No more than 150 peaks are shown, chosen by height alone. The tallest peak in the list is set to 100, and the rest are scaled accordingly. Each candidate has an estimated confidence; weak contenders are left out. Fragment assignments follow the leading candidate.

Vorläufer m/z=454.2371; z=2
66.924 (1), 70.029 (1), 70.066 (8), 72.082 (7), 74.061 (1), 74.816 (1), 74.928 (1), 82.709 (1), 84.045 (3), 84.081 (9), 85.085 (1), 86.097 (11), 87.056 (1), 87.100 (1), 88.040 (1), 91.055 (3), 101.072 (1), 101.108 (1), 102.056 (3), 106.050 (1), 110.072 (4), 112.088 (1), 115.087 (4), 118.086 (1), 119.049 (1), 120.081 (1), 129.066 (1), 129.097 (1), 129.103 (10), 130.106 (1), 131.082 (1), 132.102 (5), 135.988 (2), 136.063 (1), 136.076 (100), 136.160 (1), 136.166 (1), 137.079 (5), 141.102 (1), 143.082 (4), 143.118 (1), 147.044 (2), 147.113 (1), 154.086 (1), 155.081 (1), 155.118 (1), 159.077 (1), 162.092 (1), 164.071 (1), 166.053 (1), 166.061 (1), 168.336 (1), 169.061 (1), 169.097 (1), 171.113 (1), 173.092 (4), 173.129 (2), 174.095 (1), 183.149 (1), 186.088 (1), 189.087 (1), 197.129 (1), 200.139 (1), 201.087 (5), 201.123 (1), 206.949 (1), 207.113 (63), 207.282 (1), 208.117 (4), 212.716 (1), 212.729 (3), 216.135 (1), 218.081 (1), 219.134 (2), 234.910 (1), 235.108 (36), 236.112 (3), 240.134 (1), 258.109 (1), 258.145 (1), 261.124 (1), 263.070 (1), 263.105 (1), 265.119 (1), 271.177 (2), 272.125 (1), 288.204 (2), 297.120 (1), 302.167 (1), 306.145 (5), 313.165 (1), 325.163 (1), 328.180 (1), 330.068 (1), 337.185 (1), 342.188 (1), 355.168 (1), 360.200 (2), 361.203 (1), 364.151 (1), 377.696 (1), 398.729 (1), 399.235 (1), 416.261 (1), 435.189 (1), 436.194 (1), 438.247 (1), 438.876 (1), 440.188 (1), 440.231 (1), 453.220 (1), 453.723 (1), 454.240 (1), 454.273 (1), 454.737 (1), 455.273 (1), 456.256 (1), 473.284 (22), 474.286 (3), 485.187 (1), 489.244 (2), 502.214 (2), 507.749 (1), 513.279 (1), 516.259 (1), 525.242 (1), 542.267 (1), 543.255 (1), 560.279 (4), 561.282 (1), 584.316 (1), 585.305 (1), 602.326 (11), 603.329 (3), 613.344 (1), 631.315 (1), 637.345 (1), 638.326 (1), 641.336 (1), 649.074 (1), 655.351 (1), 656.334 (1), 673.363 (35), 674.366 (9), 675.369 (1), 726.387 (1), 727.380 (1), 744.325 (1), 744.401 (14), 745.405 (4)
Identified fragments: 132.102 y1, 288.204 y2, 416.261 y3, 473.284 y4, 602.326 y5, 673.363 y6, 337.185 y6 2+, 744.401 y7, 235.108 b2, 306.145 b3, 435.189 b4, 271.177 y2-NH3, 399.235 y3-NH3, 455.273 y4-H2O, 456.256 y4-NH3, 584.316 y5-H2O, 585.305 y5-NH3, 655.351 y6-H2O, 656.334 y6-NH3, 328.180 y6-H2O 2+, 726.387 y7-H2O, 727.380 y7-NH3, 207.113 a2, 115.087 int(AA-CO), 143.082 int(AA), 173.092 int(AE-CO), 186.088 int(GQ), 201.087 int(AE), 258.109 int(AEG), 272.125 int(AAE), 342.188 int(GQR), 84.045 imm. E-H2O, 86.097 imm. L/I, 101.072 imm. Q, 102.056 imm. E, 112.088 imm. R-NH3, 136.076 imm. Y, 87.100 imm. L/I M+1, 137.079 imm. Y M+1, 174.095 int(AE-CO) M+1, 208.117 a2 M+1, 236.112 b2 M+1, 474.286 y4 M+1, 603.329 y5 M+1, 674.366 y6 M+1, 675.369 y6 M+2, 745.405 y7 M+1
Likeliest peptide: YAAEGQRL
Estimated confidence: very high
Modifications: none
Theoretical neutral mass: 906.4559 Da
Intensity explained: 77%
Cleavages seen: 7 of 7
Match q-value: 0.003
Protein's organism: Homo sapiens
Order taken from the database: none

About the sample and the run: The sample was prepared from Homo sapiens. The sample: strain: HAP1; material: cultured cells; extract: HLA class I immunopeptides (W6/32 immunoprecipitation). These are peptides measured without any protease digest. Fragment spectra were generated by HCD and measured on Q Exactive HF.